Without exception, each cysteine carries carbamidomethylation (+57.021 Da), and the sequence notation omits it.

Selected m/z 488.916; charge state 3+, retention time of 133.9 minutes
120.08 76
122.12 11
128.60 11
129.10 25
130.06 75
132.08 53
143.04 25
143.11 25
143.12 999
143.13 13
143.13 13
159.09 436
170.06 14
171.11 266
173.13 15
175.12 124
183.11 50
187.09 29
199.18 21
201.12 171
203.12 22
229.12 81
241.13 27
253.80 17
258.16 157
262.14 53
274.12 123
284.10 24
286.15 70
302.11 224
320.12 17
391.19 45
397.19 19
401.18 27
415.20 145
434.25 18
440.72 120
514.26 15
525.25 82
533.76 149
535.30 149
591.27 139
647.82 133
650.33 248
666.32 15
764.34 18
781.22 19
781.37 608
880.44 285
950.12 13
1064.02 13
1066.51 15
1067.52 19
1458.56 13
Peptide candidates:
#1 GILDWVMDTMKR [0.99]
Mods: none; Calculated mass: 1463.7265 Da; Intensity explained: 87%; Bonds covered: 9 of 11; Species: Nematostella vectensis
Assigned peaks: y1 +R at 175.12 | y3 +MK at 434.25 | y4 +T at 535.30 | y5 +D at 650.33 | y6 +M at 781.37 | y6++ at 391.19 | y7 +V at 880.44 | y7++ at 440.72 | y8 +W at 1066.51 | y8++ at 533.76 | y9++ +D at 591.27 | y10++ +L at 647.82 | b2 +GI at 171.11 | y6-NH3 at 764.34 | y8-NH3++ at 525.25 | a2 at 143.12 | LD-CO internal at 201.12 | LD internal at 229.12 | WV-CO internal at 258.16 | DW-CO internal at 274.12 | WV internal at 286.15 | DW internal at 302.11 | DWV internal at 401.18 | LDW internal at 415.20 | LDWV internal at 514.26 | imm W at 159.09 | y8 isotope at 1067.52

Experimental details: The sample derives from Nematostella vectensis. Eggs dejellied with cysteine; lysis in 8 M urea/ammonium bicarbonate, DTT/iodoacetamide, trypsin digestion, C18 StageTip desalting; nanoUHPLC 180-min gradient on 50 cm PepMap C18, Q Exactive Plus, data-dependent top-15 HCD. Digestion enzyme: trypsin. Peptide fragmentation: HCD.